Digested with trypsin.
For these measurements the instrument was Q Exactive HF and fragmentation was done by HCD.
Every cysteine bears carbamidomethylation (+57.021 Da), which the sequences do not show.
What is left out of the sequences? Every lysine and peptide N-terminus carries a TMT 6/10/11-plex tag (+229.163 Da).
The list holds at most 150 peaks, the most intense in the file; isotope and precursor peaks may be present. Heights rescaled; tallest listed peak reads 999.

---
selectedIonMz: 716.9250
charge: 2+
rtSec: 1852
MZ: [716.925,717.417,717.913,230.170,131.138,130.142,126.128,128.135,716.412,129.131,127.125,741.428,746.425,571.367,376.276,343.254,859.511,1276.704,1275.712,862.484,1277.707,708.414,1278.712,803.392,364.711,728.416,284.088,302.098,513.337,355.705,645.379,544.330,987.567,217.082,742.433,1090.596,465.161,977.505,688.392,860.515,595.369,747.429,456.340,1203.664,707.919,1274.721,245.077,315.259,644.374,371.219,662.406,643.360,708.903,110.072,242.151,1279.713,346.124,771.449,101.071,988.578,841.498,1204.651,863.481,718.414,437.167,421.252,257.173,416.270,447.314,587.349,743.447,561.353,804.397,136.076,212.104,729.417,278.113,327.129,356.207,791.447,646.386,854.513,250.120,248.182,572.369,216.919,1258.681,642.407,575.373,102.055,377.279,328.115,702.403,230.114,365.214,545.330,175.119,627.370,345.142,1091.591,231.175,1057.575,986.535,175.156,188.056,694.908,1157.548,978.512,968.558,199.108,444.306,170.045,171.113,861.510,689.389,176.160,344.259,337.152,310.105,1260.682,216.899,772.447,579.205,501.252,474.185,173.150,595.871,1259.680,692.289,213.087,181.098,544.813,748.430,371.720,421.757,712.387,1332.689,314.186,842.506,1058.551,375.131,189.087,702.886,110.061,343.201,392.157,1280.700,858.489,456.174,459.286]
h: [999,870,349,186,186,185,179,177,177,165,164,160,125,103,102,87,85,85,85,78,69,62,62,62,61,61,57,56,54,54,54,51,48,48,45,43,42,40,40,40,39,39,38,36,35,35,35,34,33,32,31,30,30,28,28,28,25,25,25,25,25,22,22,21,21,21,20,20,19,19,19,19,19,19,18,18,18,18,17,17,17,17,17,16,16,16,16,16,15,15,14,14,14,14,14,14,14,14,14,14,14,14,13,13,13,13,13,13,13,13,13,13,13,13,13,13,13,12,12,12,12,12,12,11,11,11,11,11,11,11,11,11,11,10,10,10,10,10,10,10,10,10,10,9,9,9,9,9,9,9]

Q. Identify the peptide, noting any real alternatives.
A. LIDAETNAK
Chance of being right: 99%

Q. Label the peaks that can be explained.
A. {"102.055": "immonium E", "126.128": "tag reporter", "127.125": "tag reporter", "128.135": "tag reporter", "129.131": "tag reporter", "130.142": "tag reporter", "131.138": "tag reporter", "230.170": "tag ion", "231.175": "tag ion 13C", "315.259": "a1", "327.129": "internal ETN-H2O", "343.254": "b1", "344.259": "b1 13C", "345.142": "internal ETN", "376.276": "y1", "377.279": "y1 13C", "447.314": "y2", "456.340": "b2", "544.330": "y3-NH3", "545.330": "y3-NH3 13C", "561.353": "y3", "571.367": "b3", "572.369": "b3 13C", "642.407": "b4", "645.379": "y4-NH3", "646.386": "y4-NH3 13C", "662.406": "y4", "707.919": "p-H2O²⁺", "708.414": "p-NH3²⁺", "716.925": "p²⁺", "743.447": "a5", "771.449": "b5", "772.447": "b5 13C", "791.447": "y5", "862.484": "y6", "863.481": "y6 13C", "977.505": "y7", "978.512": "y7 13C", "986.535": "b7", "1057.575": "b8", "1090.596": "y8", "1091.591": "y8 13C"}